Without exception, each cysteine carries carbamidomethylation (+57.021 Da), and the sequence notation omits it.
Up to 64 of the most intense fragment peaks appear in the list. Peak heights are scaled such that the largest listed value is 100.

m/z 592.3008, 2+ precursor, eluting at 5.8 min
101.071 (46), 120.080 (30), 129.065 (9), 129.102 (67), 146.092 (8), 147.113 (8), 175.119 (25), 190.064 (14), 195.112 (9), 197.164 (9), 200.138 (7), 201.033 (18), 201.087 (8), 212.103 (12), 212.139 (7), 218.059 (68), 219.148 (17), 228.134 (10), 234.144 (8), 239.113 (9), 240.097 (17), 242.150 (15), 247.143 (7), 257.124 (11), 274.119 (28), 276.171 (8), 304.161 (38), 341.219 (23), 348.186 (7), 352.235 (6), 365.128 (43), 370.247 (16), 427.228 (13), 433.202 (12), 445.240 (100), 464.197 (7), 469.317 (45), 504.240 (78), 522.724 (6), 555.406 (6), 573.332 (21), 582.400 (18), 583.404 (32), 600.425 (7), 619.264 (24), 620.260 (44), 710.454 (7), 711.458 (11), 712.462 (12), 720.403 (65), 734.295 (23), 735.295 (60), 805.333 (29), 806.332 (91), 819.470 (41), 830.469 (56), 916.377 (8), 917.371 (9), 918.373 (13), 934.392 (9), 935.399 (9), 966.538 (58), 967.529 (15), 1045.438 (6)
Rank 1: GCFVFKPNSK
Certainty: 0.99
Modified residues: only the fixed ones; Calculated monoisotopic mass: 1182.5856 Da; Observed mass: 1182.587 Da; Order not shown by the fragments: G1-C2
Fragment annotation:
ion	m/z
imm. F	120.080
y1-H2O	129.102
y1	147.113
a2	190.064
b2	218.059
y2	234.144
y3	348.186
b3	365.128
y4-H2O	427.228
y4	445.240
b4	464.197
y5	573.332
y6	720.403
y7	819.470
y8	966.538

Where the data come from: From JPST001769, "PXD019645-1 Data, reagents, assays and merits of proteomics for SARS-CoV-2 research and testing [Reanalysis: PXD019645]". The proteins underwent trypsin digestion. The instrument was Orbitrap Fusion Lumos.